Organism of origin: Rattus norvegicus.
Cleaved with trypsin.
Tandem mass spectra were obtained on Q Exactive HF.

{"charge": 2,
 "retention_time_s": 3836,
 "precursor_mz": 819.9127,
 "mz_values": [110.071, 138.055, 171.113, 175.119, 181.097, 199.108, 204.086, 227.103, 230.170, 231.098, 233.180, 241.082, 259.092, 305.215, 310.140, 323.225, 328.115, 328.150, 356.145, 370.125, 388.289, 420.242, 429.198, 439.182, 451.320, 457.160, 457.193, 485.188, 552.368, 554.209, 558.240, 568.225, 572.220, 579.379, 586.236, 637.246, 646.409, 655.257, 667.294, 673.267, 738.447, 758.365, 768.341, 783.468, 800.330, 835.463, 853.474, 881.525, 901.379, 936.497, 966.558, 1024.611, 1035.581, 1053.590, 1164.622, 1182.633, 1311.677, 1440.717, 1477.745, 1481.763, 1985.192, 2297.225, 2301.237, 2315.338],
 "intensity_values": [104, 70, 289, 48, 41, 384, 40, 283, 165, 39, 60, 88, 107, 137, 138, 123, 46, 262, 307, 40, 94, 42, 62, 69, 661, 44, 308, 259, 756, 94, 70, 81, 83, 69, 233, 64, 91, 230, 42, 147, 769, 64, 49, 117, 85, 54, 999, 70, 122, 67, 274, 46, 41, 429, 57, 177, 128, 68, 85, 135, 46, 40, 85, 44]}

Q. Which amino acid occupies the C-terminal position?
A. The residue is lysine (K).

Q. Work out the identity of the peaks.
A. y1 +K(tmtpro) (451.320), y2 +T (552.368), y3 +W (738.447), y4 +D (853.474), y5 +I (966.558), y6 +S (1053.590), y7 +E (1182.633), y8 +E (1311.677), y9 +E (1440.717), b2 +TP (199.108), b3 +E (328.150), b4 +E (457.193), b5 +E (586.236), b6 +S (673.267), b8 +ID (901.379), y4-H2O (835.463), y6-H2O (1035.581), y7-H2O (1164.622), b2-H2O (181.097), b3-H2O (310.140), b4-H2O (439.182), b5-H2O (568.225), b6-H2O (655.257), b7-H2O (768.341), a2 (171.113), a4 (429.198), a5 (558.240), internal PE (227.103), internal EE-CO (231.098), internal EE-H2O (241.082), internal EE (259.092), internal PEE (356.145), internal PEEE (485.188), internal PEEES (572.220), tag ion (305.215)

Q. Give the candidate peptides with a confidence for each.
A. {"TPEEESIDWTK(tmtpro)": "confident, 99%"}